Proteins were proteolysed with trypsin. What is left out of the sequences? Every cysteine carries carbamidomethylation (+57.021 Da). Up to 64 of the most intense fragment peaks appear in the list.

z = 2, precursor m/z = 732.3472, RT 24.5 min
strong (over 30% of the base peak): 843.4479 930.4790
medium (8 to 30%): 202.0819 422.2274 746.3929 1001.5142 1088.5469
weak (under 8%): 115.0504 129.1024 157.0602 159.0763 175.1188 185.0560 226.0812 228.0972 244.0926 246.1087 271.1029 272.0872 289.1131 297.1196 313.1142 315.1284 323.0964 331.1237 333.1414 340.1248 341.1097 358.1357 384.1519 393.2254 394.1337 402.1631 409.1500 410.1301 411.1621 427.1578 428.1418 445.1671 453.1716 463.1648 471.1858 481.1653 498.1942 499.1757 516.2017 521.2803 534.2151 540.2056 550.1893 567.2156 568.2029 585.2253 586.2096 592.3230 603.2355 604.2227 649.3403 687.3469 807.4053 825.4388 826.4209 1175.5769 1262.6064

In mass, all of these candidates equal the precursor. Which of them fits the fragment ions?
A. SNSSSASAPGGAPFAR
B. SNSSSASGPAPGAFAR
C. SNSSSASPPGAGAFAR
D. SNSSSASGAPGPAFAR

Option C: SNSSSASPPGAGAFAR. Matched b and y ion counts: 12 for A, 13 for B, 16 for C and 12 for D.

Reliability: very strong, 99%
Ion assignments:
| m/z | ion |
|---|---|
| 159.0763 | internal SA |
| 175.1188 | y1 |
| 185.0560 | b2-NH3 |
| 202.0819 | b2 |
| 228.0972 | internal SSA-H2O |
| 246.1087 | internal SSA |
| 271.1029 | b3-H2O |
| 272.0872 | b3-NH3 |
| 289.1131 | b3 |
| 333.1414 | internal SSSA |
| 358.1357 | b4-H2O |
| 393.2254 | y3 |
| 422.2274 | y9^2 |
| 445.1671 | b5-H2O |
| 516.2017 | b6-H2O |
| 521.2803 | y5 |
| 534.2151 | b6 |
| 592.3230 | y6 |
| 603.2355 | b7-H2O |
| 604.2227 | b7-NH3 |
| 649.3403 | y7 |
| 746.3929 | y8 |
| 826.4209 | y9-NH3 |
| 843.4479 | y9 |
| 930.4790 | y10 |
| 1001.5142 | y11 |
| 1088.5469 | y12 |
| 1175.5769 | y13 |
| 1262.6064 | y14 |